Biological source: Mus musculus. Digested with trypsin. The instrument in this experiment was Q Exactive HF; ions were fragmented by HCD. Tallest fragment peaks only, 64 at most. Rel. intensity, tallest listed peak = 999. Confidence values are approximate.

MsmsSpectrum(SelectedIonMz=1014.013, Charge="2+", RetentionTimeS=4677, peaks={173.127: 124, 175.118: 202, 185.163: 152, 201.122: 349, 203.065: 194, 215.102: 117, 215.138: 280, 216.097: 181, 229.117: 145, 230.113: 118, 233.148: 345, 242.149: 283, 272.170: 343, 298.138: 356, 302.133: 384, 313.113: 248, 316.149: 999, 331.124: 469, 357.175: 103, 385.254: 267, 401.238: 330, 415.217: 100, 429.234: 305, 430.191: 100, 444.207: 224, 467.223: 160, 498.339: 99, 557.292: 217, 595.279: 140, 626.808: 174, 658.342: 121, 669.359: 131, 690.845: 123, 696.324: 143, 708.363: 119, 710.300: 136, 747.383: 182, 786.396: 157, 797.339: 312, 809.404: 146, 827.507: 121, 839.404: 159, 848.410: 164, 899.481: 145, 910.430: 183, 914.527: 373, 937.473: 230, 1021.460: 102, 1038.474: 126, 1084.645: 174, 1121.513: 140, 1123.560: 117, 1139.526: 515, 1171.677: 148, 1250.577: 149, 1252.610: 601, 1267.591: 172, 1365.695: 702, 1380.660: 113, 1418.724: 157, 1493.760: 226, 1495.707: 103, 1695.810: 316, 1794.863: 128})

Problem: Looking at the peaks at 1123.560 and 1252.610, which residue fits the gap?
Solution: Between the peaks lies a gap of 129.050, matching glutamate (E), for which the residue mass is 129.043.

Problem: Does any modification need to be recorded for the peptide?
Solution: No, none to report.

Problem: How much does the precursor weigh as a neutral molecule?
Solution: 2026.011 Da, i.e. (m/z − 1.00728) × 2.

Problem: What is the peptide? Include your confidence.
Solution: LSDLQTQLSHEIQSDVLT
Estimated confidence: 99%
Other candidates: n/a

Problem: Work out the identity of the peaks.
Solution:
| m/z | ion |
|---|---|
| 233.148 | y2 |
| 201.122 | b2 |
| 316.149 | b3 |
| 429.234 | b4 |
| 557.292 | b5 |
| 658.342 | b6 |
| 786.396 | b7 |
| 899.481 | b8 |
| 1123.560 | b10 |
| 1252.610 | b11 |
| 626.808 | b11++ |
| 1365.695 | b12 |
| 1493.760 | b13 |
| 747.383 | b13++ |
| 1695.810 | b15 |
| 848.410 | b15++ |
| 1794.863 | b16 |
| 215.138 | y2-H2O |
| 298.138 | b3-H2O |
| 839.404 | b15-H2O++ |
| 173.127 | a2 |
| 401.238 | a4 |
| 203.065 | int. SD |
| 215.102 | int. DV |
| 216.097 | int. QS |
| 229.117 | int. DL |
| 230.113 | int. QT |
| 242.149 | int. LQ |
| 302.133 | int. SDV |
| 313.113 | int. QSD-H2O |
| 331.124 | int. QSD |
| 357.175 | int. DLQ |
| 415.217 | int. SDVL |
| 430.191 | int. QSDV |
| 444.207 | int. SDLQ |
| 467.223 | int. LSHE |